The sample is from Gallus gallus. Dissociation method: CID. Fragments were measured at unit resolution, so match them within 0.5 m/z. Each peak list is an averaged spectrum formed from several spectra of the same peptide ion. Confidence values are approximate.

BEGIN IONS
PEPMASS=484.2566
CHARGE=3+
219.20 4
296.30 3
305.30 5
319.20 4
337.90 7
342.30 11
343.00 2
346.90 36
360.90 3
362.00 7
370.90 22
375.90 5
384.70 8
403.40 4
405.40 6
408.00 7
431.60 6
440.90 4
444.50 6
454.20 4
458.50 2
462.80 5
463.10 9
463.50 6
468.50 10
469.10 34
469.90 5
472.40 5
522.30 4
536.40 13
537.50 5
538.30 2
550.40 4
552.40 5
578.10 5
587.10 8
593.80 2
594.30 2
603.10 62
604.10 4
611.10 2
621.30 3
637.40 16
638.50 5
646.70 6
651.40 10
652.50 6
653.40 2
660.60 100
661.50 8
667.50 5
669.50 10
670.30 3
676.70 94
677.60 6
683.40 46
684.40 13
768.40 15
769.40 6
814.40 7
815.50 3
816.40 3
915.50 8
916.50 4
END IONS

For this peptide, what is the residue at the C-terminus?
Leucine or isoleucine, symbol L/I.

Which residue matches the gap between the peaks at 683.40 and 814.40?
The separation is 131.00, consistent with methionine (M) at residue mass 131.04.

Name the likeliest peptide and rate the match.
VFRFSMFKEFL [99%]

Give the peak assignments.
b10++ (660.60); y10++ (676.70); y9++ (603.10); y5+ (683.40); b5+ (637.40); b6+ (768.40); y5+ M+1 (684.40); y4+ (536.40); y5++ (342.30); b10-H2O++ (651.40); b9++ (587.10); b7+ (915.50); b6++ (384.70); y6+ (814.40); b6+ M+1 (769.40); b5+ M+1 (638.50); y4+ M+1 (537.50); b5++ (319.20); b7+ M+1 (916.50); b3+ (403.40); a2+ (219.20); b4+ (550.40); y6+ M+1 (815.50)

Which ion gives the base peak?
m/z 660.60 corresponds to b10++, i.e. the first 10 residues (VFRFSMFKEF), charge 2+.